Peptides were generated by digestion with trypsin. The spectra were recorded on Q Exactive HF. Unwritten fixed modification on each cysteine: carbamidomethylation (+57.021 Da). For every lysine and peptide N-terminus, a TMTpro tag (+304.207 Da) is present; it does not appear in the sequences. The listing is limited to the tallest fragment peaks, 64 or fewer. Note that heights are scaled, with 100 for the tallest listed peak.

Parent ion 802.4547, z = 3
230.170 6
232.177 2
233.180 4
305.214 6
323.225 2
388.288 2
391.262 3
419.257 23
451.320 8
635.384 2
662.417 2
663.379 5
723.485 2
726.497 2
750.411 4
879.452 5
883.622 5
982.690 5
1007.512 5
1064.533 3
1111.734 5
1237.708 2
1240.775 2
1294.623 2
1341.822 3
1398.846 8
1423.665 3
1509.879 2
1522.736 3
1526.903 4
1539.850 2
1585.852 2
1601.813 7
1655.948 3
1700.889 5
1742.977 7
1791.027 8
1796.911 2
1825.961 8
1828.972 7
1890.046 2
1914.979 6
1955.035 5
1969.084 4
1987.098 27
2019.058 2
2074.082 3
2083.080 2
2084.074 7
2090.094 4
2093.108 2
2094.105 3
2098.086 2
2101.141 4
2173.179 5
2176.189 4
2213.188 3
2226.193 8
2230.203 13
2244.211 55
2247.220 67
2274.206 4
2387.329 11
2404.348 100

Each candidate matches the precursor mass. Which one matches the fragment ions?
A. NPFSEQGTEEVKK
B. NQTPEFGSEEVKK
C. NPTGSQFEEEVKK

Best fit: A
In terms of matched b and y ions, the counts are 22 for A, 11 for B and 12 for C.

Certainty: confident
Fragment ions: y12 at 1987.098 | b1 at 419.257 | y1 at 451.320 | y7 at 1398.846 | y10 at 1742.977 | whole tag at 305.214 | b5 at 879.452 | b12 at 1955.035 | y4 at 1111.734 | b3 at 663.379 | y3 at 982.690 | b6 at 1007.512 | y2 at 883.622 | y8 at 1526.903 | y12-H2O at 1969.084 | b4 at 750.411 | y9 at 1655.948 | b10 at 1423.665 | y6 at 1341.822 | b11 at 1522.736 | a1 at 391.262 | b7 at 1064.533 | a3 at 635.384 | b9 at 1294.623 | y11 at 1890.046 | y5 at 1240.775 | y8-NH3 at 1509.879